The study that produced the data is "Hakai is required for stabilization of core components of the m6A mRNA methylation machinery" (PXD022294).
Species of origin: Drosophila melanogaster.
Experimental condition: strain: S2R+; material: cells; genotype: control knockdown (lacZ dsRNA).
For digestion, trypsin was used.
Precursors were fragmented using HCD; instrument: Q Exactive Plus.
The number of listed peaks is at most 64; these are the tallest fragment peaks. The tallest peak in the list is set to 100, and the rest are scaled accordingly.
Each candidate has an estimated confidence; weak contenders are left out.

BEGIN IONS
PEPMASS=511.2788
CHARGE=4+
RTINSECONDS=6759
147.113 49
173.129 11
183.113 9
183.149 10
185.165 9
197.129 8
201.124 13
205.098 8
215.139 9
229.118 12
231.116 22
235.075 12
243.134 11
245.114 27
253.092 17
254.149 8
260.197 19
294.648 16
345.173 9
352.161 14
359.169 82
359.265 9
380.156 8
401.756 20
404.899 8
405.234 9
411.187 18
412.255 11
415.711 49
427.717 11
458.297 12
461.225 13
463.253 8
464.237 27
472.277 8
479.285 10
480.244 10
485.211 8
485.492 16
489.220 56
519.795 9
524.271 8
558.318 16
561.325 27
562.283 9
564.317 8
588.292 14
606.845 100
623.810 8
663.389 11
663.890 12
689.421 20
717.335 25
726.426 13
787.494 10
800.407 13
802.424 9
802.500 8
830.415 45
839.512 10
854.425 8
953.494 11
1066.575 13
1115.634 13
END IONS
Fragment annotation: 147.11 [y1 +K] | 260.20 [y2 +I] | 359.27 [y3 +V] | 561.33 [y5 +SD] | 689.42 [y6 +K] | 802.50 [y7 +L] | 401.76 [y7^2] | 1115.63 [y10 +PSE] | 558.32 [y10^2] | 606.85 [y11^2 +P] | 404.90 [y11^3] | 663.39 [y12^2 +L] | 564.32 [y15^3 +HVE] | 253.09 [b2 +HD] | 352.16 [b3 +V] | 489.22 [b4 +H] | 245.11 [b4^2] | 588.29 [b5 +V] | 294.65 [b5^2] | 717.34 [b6 +E] | 359.17 [b6^2] | 830.42 [b7 +L] | 415.71 [b7^2] | 464.24 [b8^2 +P] | 461.23 [a4] | 802.42 [a7] | 201.12 [int(VE-CO)] | 215.14 [int(EL-CO)] | 229.12 [int(VE)] | 243.13 [int(EL)] | 411.19 [int(PPSE)] | 524.27 [int(PPSEL)] | 405.23 [y11^3 isotope] | 663.89 [y12^2 isotope]
Ranked matches: {"HDVHVELPPSELKSDVIK": "very high"}
Mods: none; Molecular formula: C91H148N24O29; Calculated mass: 2041.0844 Da; Precursor mass error: +0.8 ppm; Matched intensity: 72%; Backbone bonds with an ion: 13 of 17; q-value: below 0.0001; From protein: Drosophila dodeca-satellite protein 1 (Dp1, Q9U982); Protein positions: 1023-1040; Species: Drosophila melanogaster; Observed mass: 2041.086 Da